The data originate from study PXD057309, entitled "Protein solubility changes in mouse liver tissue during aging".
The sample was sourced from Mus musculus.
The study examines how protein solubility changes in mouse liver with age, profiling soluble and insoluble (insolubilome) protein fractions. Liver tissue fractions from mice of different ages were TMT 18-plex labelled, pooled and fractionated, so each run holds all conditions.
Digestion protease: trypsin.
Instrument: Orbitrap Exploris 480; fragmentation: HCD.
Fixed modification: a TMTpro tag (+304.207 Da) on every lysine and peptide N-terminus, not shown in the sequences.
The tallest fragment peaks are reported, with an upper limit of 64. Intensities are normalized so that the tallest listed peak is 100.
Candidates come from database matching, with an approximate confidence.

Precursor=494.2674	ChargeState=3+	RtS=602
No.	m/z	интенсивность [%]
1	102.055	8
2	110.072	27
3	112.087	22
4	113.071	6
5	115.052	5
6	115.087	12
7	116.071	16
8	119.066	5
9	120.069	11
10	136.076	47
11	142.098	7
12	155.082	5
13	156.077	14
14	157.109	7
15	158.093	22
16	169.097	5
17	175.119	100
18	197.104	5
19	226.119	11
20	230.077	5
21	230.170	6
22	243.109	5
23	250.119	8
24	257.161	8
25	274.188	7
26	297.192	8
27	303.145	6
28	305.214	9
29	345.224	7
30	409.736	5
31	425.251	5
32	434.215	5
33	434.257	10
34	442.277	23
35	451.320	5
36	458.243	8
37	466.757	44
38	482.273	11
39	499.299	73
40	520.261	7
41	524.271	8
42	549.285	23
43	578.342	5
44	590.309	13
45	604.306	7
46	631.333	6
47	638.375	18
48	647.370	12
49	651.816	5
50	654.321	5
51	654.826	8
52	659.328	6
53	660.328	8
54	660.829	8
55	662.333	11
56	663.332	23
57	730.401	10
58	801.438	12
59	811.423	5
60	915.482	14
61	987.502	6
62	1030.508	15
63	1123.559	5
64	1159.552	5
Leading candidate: EDNYRGPAVR (0.99)
Formula: C57[13C]7H102N18[15N]2O20
Theoretical neutral mass: 1479.7755 Da
Precursor mass error: +3.3 ppm
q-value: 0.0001
Protein's organism: Mus musculus
Measured neutral mass: 1479.780 Da
Order not fixed by the main ion series: Y4-R5
Fragment matches:
ion	m/z
y1	175.12
y5	499.30
Y immonium	136.08
y8++	466.76
y4	442.28
b3	663.33
b2	549.29
y1-NH3	158.09
R-NH3 immonium	112.09
y6-NH3	638.38
y9-NH3	1030.51
y8-NH3	915.48
y7-NH3	801.44
y5-NH3	482.27
internal GPA	226.12
b1	434.26
cleaved tag	305.21
y9++	524.27
E immonium	102.06
y8-NH3++	458.24
y2-NH3	257.16
b6++	520.26
y1-H2O	157.11
y3	345.22
b8++	604.31
y2	274.19
internal PA	169.10
internal GP	155.08
y7++	409.74
internal DN	230.08
internal NYR	434.22
y4-NH3	425.25